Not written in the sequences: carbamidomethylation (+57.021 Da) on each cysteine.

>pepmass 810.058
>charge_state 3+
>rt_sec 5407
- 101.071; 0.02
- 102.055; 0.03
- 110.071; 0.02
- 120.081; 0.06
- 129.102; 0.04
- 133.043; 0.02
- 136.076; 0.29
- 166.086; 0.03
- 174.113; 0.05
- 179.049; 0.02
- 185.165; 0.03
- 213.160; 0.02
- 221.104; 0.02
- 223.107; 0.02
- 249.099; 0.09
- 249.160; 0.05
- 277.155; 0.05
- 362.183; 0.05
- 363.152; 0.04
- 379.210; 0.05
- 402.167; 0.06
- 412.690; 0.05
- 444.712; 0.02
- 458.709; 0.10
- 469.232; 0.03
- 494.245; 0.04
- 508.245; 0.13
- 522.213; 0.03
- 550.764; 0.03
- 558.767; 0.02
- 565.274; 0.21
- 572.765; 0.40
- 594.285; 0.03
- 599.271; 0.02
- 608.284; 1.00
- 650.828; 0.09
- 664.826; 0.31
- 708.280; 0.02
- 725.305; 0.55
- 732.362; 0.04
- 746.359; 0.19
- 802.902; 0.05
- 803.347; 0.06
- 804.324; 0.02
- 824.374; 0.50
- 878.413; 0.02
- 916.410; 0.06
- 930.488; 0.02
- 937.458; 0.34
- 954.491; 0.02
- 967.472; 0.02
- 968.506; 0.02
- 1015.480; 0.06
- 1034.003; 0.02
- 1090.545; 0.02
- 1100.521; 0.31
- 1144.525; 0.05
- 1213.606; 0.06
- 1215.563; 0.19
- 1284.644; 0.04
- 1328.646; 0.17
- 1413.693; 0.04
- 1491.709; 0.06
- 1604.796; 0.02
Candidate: (pyro)-QHLCGSHLVEALYLVCGERGF (prob. 0.99)
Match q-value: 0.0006
Measured neutral mass: 2427.152 Da
Order taken from the database: Q1-H2, G5-H7, G17-E18
Fragment assignments: 608.284 [b11++], 725.305 [y6], 824.374 [y7], 572.765 [b10++], 937.458 [y8], 664.826 [b12++], 1100.521 [y9], 136.076 [Imm-Y], 565.274 [y5], 1215.563 [b11], 746.359 [b13++], 1328.646 [b12], 458.709 [b8++], 249.099 [b2], 402.167 [b7++], 1015.480 [b9], 916.410 [b8], 1491.709 [b13], 1213.606 [y10], 120.081 [Imm-F], 802.902 [b14++], 1144.525 [b10], 362.183 [b3], 277.155 [internal LY], 379.210 [y3], 412.690 [y7++], 249.160 [internal LY-CO], 1413.693 [y12], 1284.644 [y11], 363.152 [y6++], 550.764 [y9++], 185.165 [internal LV-CO], 522.213 [b4], 469.232 [y8++], 102.055 [Imm-E], 166.086 [y1], 110.071 [Imm-H], 223.107 [y2], 1604.796 [b14], 133.043 [Imm-C(cam)], 221.104 [a2], 213.160 [internal LV], 1034.003 [y18++], 101.071 [Imm-Q], 708.280 [y6-NH3], 1090.545 [y19++]

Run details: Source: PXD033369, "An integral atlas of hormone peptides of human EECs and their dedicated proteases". The sample originates from Homo sapiens. Sample details: genotype: CPE knockout. Take into account that no protease digestion was applied to these peptides. Which instrument? Orbitrap Exploris 480.